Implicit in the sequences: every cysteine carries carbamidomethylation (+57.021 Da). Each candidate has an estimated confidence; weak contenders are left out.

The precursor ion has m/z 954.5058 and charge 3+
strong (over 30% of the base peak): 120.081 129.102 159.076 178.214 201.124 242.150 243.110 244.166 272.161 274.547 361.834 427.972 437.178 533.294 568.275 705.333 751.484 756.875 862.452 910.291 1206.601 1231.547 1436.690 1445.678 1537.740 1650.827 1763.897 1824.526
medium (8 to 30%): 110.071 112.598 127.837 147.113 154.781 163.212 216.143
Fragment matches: none made
First choice: unassigned
Precursor neutral mass: 2860.496 Da

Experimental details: The sample originates from Borreliella burgdorferi. Recorded for this sample: run type: fraction series; strain: B31-5A4; extract: total proteome, high pH reversed-phase fractionation; fraction: fraction 1.